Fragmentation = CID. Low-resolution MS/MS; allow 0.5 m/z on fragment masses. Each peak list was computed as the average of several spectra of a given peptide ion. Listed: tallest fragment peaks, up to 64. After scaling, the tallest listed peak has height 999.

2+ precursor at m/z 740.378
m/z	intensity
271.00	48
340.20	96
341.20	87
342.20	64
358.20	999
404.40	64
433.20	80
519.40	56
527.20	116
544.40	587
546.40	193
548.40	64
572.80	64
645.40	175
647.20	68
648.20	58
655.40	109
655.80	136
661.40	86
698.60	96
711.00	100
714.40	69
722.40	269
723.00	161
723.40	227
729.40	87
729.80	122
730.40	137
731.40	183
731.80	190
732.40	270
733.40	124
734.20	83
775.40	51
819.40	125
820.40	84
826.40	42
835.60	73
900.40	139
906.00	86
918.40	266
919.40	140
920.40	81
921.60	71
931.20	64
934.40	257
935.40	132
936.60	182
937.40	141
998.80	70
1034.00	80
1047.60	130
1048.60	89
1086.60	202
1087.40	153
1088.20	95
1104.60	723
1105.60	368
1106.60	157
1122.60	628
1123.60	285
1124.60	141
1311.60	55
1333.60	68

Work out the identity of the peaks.
358.20 y3; 544.40 y4; 645.40 y5; 732.40 y6; 819.40 y7; 934.40 y8; 1047.60 y9; 655.40 y11²⁺; 433.20 b4; 546.40 b5; 661.40 b6; 835.60 b8; 936.60 b9; 1122.60 b10; 1333.60 b12; 340.20 y3-H2O; 714.40 y6-H2O; 730.40 b7-H2O; 1104.60 b10-H2O; 731.40 p-H2O²⁺; 733.40 y6 iso1; 820.40 y7 iso1; 935.40 y8 iso1; 1048.60 y9 iso1; 1105.60 b10-H2O iso1; 1123.60 b10 iso1

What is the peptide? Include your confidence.
  AVYVLDSSTWPNK	confident

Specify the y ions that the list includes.
y3, y4, y5, y6, y7, y8, y9 and y11.

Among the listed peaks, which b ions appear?
b4, b5, b6, b8, b9, b10 and b12.